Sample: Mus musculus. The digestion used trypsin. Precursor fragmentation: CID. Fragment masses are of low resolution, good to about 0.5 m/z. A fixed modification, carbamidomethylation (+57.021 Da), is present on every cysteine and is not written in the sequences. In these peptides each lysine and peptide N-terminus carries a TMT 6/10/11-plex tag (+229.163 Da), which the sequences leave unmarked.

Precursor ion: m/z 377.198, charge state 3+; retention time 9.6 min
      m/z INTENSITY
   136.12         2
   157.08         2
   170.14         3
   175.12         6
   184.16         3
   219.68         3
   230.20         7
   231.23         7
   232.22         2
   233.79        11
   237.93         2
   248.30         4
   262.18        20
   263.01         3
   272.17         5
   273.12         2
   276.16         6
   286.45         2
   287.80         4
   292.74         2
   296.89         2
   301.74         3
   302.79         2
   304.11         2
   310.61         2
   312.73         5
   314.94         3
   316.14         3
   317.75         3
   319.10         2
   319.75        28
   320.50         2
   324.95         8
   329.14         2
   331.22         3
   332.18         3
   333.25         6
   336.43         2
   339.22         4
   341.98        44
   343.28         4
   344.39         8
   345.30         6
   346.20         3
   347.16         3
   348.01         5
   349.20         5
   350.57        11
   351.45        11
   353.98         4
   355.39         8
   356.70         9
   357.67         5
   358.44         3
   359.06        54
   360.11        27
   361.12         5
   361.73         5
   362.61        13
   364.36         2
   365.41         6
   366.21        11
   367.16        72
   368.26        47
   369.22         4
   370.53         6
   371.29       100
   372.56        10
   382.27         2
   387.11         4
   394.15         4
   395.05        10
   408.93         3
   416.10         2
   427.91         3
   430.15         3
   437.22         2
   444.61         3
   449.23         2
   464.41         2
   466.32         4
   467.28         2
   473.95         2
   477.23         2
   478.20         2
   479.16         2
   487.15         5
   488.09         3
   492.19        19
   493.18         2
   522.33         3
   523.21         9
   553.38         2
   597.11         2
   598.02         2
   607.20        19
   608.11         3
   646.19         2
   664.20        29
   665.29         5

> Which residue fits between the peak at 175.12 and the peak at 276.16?
The distance between the peaks is 101.04, which fits the residue mass of threonine (T), 101.05.

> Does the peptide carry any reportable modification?
No modification to report.

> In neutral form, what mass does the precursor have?
1128.572 Da = 3 × (m/z − 1.00728).

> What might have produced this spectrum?
HVGDDTTR
P(correct): 95%

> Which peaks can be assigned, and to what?
175.12 -> y1; 233.79 -> b2²⁺; 262.18 -> b3²⁺; 276.16 -> y2; 319.75 -> b4²⁺; 339.22 -> a1; 367.16 -> b1; 371.29 -> precursor-H2O³⁺; 466.32 -> b2; 492.19 -> y4; 493.18 -> y4+i; 523.21 -> b3; 607.20 -> y5; 608.11 -> y5+i; 664.20 -> y6; 665.29 -> y6+i

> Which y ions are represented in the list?
y1, y2, y4, y5 and y6.